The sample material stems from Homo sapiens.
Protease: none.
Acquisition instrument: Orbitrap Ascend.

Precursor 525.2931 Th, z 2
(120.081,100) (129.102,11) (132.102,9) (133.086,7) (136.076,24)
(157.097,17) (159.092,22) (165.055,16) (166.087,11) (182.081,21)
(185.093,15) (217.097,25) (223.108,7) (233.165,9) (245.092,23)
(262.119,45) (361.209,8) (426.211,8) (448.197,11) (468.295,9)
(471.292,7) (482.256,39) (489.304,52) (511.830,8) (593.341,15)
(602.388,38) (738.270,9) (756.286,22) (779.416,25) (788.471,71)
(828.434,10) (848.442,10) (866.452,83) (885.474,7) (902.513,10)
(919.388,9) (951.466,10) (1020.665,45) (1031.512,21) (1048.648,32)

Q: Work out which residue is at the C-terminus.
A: L/I, leucine or isoleucine.

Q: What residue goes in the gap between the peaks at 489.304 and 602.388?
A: That is a gap of 113.084, so it matches leucine or isoleucine (L/I) (residue mass 113.084).

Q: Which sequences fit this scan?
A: FNWIKTQL (prob. 0.99)

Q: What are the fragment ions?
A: 120.08: imm F | 132.10: y1 | 159.09: imm W | 245.09: b2-NH3 | 262.12: b2 | 361.21: y3 | 448.20: b3 | 471.29: y4-H2O | 489.30: y4 | 602.39: y5 | 788.47: y6 | 902.51: y7
Another precursor seems to contribute: SPSWRLTGF, 2+, precursor 525.77. Ions: 166.09: y1 | 185.09: b2 | 223.11: y2 | 593.34: y5 | 779.42: y6 | 828.43: b7 | 866.45: y7